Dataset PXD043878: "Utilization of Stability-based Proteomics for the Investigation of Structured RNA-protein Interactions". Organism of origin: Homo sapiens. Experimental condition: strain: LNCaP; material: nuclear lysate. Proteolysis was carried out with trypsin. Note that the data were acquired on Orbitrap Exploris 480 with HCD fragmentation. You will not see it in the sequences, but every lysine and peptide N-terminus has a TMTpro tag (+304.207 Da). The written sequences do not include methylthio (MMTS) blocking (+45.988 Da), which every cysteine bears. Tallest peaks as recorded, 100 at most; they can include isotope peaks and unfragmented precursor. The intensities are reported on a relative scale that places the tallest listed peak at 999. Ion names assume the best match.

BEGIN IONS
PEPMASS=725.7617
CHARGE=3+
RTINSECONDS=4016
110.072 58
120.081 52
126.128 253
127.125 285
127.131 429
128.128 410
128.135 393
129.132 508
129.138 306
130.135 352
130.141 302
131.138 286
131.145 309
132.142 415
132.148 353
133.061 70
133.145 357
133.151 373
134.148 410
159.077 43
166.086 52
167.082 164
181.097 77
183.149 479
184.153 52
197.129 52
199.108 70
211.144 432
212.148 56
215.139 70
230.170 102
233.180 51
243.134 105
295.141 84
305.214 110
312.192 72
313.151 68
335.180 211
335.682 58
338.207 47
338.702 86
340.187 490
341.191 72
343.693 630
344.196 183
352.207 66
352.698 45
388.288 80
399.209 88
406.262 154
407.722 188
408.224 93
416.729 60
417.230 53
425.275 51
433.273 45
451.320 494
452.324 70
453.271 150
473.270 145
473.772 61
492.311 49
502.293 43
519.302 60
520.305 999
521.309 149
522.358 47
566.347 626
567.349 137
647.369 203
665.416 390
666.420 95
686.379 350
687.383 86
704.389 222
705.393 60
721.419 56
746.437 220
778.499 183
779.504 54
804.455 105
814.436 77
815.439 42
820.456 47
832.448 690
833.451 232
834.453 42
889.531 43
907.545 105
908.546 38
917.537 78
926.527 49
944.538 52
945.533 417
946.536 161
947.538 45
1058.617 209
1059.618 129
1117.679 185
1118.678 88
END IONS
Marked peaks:
451.32,y1
566.35,y2
665.42,y3
778.50,y4
907.55,y5
1117.68,y7
406.26,b1
520.31,b2
704.39,b4
832.45,b5
945.53,b6
1058.62,b7
889.53,y5-H2O
502.29,b2-H2O
686.38,b4-H2O
814.44,b5-H2O
492.31,a2
804.46,a5
917.54,a6
183.15,internal LP-CO
211.14,internal LP
215.14,internal LE-CO
243.13,internal LE
295.14,internal PSQ-H2O
313.15,internal PSQ
340.19,internal PLE
453.27,internal LPLE
305.21,tag ion
126.13,tag reporter
127.13,tag reporter
127.13,tag reporter
128.13,tag reporter
128.14,tag reporter
129.13,tag reporter
129.14,tag reporter
130.14,tag reporter
130.14,tag reporter
131.14,tag reporter
131.15,tag reporter
132.14,tag reporter
132.15,tag reporter
133.15,tag reporter
133.15,tag reporter
134.15,tag reporter
184.15,internal LP-CO isotope
212.15,internal LP isotope
341.19,internal PLE isotope
452.32,y1 isotope
521.31,b2 isotope
567.35,y2 isotope
666.42,y3 isotope
687.38,b4-H2O isotope
705.39,b4 isotope
779.50,y4 isotope
815.44,b5-H2O isotope
833.45,b5 isotope
834.45,b5 2nd isotope
908.55,y5 isotope
946.54,b6 isotope
947.54,b6 2nd isotope
1059.62,b7 isotope
1118.68,y7 isotope
Best match: TNPSQLLPLELVDK
Confidence: 0.99
Alternatives: none found
PTMs: only the fixed ones | Calculated mass: 2174.2808 Da | Precursor mass error: -8.0 ppm | Share of listed intensity explained: 80% | From protein: U6 snRNA-associated Sm-like protein LSm5 (LSM5, Q9Y4Y9) | Protein positions: 7-20 | Species: Homo sapiens | Measured neutral mass: 2174.263 Da | Peptide ends: one end was not made by the enzyme | Residues whose order the peaks leave open: P3-S4, P8-L9